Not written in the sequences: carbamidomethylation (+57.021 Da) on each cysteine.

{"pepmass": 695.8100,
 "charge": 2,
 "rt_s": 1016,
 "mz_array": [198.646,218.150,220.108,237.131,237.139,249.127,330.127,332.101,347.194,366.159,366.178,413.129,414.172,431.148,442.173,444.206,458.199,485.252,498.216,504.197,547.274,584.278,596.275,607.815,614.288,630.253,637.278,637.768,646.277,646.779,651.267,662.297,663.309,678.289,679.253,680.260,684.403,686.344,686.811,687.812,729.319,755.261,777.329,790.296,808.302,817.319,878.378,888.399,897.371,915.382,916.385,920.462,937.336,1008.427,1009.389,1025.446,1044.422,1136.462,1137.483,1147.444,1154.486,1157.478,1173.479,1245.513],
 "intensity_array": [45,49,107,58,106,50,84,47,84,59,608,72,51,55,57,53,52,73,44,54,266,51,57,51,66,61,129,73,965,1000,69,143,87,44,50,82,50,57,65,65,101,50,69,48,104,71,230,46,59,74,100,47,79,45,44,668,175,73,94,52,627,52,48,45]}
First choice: unidentified
Observed mass: 1389.605 Da

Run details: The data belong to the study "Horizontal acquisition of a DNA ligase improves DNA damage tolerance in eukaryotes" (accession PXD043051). Sample source (organism): Adineta vaga. Sample conditions: material: whole animal soluble protein extract. Proteolytic enzyme: trypsin. MS instrument: timsTOF Pro.